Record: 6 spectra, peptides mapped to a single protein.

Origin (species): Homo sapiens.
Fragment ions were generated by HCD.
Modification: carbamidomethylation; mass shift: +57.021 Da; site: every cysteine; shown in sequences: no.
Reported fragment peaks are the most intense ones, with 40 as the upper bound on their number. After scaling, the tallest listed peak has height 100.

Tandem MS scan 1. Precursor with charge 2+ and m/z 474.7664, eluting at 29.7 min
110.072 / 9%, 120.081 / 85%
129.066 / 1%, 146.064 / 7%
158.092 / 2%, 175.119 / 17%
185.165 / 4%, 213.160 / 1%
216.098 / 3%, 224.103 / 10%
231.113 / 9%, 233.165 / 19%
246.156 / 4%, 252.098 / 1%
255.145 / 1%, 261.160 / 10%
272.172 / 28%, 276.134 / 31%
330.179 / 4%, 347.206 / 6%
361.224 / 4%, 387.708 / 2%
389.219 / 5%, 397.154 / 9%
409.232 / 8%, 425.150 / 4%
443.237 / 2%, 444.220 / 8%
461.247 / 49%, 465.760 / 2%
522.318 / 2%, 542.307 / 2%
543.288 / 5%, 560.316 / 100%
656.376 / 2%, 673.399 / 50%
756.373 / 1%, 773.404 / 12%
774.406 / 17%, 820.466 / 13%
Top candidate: GAFLVNTAR (confidence 99%)
Peaks accounted for: y1 = 175.119 | y2 = 246.156 | y3 = 347.206 | y4 = 461.247 | y5 = 560.316 | y6 = 673.399 | y7 = 820.466 | b2 = 129.066 | b3 = 276.134 | b4 = 389.219 | y1-NH3 = 158.092 | y3-NH3 = 330.179 | y4-H2O = 443.237 | y4-NH3 = 444.220 | y5-H2O = 542.307 | y5-NH3 = 543.288 | y6-NH3 = 656.376 | a4 = 361.224 | parent-H2O²⁺ = 465.760 | int LV-CO = 185.165 | int LV = 213.160 | int NT = 216.098 | int FL-CO = 233.165 | int FL = 261.160 | imm. F = 120.081

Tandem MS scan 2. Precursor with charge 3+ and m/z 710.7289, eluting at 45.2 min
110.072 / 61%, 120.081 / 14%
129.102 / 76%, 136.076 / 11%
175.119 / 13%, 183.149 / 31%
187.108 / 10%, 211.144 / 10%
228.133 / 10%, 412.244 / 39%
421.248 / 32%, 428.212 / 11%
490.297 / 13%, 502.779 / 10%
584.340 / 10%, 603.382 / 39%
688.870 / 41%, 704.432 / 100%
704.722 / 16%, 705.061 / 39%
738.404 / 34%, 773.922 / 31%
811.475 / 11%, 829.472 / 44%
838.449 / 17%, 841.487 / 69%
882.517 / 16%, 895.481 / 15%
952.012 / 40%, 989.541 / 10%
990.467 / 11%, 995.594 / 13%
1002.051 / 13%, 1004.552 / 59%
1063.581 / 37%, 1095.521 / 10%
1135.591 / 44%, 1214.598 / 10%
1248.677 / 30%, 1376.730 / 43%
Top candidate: KVLNEAVGALMYHTITLTR (confidence 99%)
Peaks accounted for: y1 = 175.119 | y4 = 490.297 | y5 = 603.382 | y6 = 704.432 | y7 = 841.487 | y7²⁺ = 421.248 | y8 = 1004.552 | y8²⁺ = 502.779 | y9 = 1135.591 | y10 = 1248.677 | y12 = 1376.730 | y12²⁺ = 688.870 | y13²⁺ = 738.404 | y14²⁺ = 773.922 | y15²⁺ = 838.449 | y16²⁺ = 895.481 | y17²⁺ = 952.012 | b5 = 584.340 | b8 = 811.475 | b9 = 882.517 | b10 = 995.594 | y7-H2O²⁺ = 412.244 | b2-NH3 = 211.144 | parent-H2O³⁺ = 704.722 | parent-NH3³⁺ = 705.061 | int LN = 228.133 | int LNEA = 428.212 | imm. H = 110.072 | imm. Y = 136.076

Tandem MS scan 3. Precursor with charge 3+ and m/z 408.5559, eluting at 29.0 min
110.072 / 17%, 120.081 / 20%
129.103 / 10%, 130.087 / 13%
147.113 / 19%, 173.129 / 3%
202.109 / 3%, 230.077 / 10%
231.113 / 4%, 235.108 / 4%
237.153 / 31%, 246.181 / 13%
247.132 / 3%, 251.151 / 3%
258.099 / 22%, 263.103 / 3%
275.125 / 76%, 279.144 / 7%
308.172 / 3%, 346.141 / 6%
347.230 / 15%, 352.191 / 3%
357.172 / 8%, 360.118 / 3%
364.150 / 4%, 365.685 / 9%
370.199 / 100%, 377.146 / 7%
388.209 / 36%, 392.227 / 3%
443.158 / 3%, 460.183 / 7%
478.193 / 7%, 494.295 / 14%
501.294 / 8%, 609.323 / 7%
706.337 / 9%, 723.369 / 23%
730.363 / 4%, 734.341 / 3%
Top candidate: HHLINDFTVK (confidence 99%)
Peaks accounted for: y1 = 147.113 | y2 = 246.181 | y3 = 347.230 | y4 = 494.295 | y5 = 609.323 | y6 = 723.369 | b2 = 275.125 | b3 = 388.209 | b4 = 501.294 | b4²⁺ = 251.151 | b5²⁺ = 308.172 | b6 = 730.363 | b6²⁺ = 365.685 | y1-H2O = 129.103 | y1-NH3 = 130.087 | y6-NH3 = 706.337 | b3-H2O = 370.199 | b6-NH3²⁺ = 357.172 | a2 = 247.132 | int ND = 230.077 | int DF-CO = 235.108 | int DF = 263.103 | int DFT-H2O = 346.141 | int DFT = 364.150 | int NDF = 377.146 | int NDFT = 478.193 | imm. H = 110.072 | imm. F = 120.081

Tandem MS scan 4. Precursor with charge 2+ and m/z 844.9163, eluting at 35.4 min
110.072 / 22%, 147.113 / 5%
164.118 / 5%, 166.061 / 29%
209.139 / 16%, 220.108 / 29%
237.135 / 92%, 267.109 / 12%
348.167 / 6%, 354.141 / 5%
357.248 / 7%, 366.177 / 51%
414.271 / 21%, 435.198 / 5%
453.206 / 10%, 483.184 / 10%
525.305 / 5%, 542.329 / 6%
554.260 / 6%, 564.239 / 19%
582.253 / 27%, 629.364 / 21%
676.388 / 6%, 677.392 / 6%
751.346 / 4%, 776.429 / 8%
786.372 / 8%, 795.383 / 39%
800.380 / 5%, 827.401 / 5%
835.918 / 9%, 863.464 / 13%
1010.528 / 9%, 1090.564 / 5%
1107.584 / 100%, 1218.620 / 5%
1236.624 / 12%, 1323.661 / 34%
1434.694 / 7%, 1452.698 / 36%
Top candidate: VHESEPFSFSQGPLK (confidence 99%)
Peaks accounted for: y1 = 147.113 | y3 = 357.248 | y4 = 414.271 | y5 = 542.329 | y6 = 629.364 | y7 = 776.429 | y8 = 863.464 | y9 = 1010.528 | y10 = 1107.584 | y11 = 1236.624 | y12 = 1323.661 | y13 = 1452.698 | y14²⁺ = 795.383 | b2 = 237.135 | b3 = 366.177 | b4 = 453.206 | b5 = 582.253 | y5-NH3 = 525.305 | y10-NH3 = 1090.564 | y11-H2O = 1218.620 | y13-H2O = 1434.694 | y14-H2O²⁺ = 786.372 | b3-H2O = 348.167 | b4-H2O = 435.198 | b5-H2O = 564.239 | a2 = 209.139 | a5 = 554.260 | parent-H2O²⁺ = 835.918 | int HE = 267.109 | int HES = 354.141 | int HESE = 483.184 | imm. H = 110.072

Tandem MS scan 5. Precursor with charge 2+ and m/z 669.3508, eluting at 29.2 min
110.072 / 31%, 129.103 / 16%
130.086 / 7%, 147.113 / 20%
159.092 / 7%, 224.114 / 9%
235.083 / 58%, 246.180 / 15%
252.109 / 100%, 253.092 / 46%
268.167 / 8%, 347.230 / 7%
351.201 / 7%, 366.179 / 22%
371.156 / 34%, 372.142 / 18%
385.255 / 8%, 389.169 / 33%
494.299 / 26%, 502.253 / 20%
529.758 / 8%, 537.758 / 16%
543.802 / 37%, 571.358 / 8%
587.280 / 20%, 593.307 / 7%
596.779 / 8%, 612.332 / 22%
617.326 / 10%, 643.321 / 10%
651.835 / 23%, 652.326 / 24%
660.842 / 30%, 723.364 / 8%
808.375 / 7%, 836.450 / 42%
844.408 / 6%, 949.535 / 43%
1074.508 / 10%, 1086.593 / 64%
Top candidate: NHHLINDFTVK (confidence 99%)
Peaks accounted for: y1 = 147.113 | y2 = 246.180 | y3 = 347.230 | y4 = 494.299 | y6 = 723.364 | y7 = 836.450 | y8 = 949.535 | y9 = 1086.593 | y9²⁺ = 543.802 | y10²⁺ = 612.332 | b2 = 252.109 | b3 = 389.169 | b4 = 502.253 | b7 = 844.408 | y1-H2O = 129.103 | y1-NH3 = 130.086 | b2-NH3 = 235.083 | b3-H2O = 371.156 | b3-NH3 = 372.142 | b9-H2O = 1074.508 | b9-H2O²⁺ = 537.758 | a2 = 224.114 | parent-NH3²⁺ = 660.842 | imm. H = 110.072

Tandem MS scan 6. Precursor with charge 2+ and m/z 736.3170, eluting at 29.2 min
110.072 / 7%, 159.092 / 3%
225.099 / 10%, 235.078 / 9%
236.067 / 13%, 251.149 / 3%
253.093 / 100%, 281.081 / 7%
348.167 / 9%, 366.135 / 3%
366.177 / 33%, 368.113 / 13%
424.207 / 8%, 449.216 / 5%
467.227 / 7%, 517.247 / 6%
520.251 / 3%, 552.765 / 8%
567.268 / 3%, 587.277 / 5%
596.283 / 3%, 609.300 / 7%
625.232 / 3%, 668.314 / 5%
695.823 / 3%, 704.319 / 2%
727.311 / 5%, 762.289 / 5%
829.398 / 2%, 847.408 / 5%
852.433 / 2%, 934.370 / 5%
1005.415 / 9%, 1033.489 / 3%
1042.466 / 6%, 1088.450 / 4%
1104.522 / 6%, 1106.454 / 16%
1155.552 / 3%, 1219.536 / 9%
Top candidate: DHLTAATHWASM[Oxidation]D (confidence 99%)
Peaks accounted for: y2 = 281.081 | y3 = 368.113 | y5 = 625.232 | y6 = 762.289 | y8 = 934.370 | y9 = 1005.415 | y10 = 1106.454 | y11 = 1219.536 | b2 = 253.093 | b3 = 366.177 | b4 = 467.227 | b6 = 609.300 | b8 = 847.408 | b8²⁺ = 424.207 | b9 = 1033.489 | b9²⁺ = 517.247 | b10 = 1104.522 | b10²⁺ = 552.765 | b11²⁺ = 596.283 | y10-CH4SO = 1042.466 | y10-H2O = 1088.450 | y11-CH4SO = 1155.552 | b3-H2O = 348.167 | b4-H2O = 449.216 | b5-H2O = 520.251 | b8-H2O = 829.398 | b11-H2O²⁺ = 587.277 | a2 = 225.099 | parent-CH4SO²⁺ = 704.319 | parent-H2O²⁺ = 727.311 | int HL = 251.149 | imm. H = 110.072 | imm. W = 159.092

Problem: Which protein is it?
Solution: C-terminal-binding protein 1 (CTBP1, Q13363).

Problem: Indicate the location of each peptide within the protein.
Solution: KVLNEAVGALMYHTITLTR (65-83), NHHLINDFTVK (243-253), HHLINDFTVK (244-253), GAFLVNTAR (258-266), VHESEPFSFSQGPLK (291-305), DHLTAATHWASMD (354-366).

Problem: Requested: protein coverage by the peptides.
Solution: Of the 440 residues in the protein, the peptides cover 67, or 15%.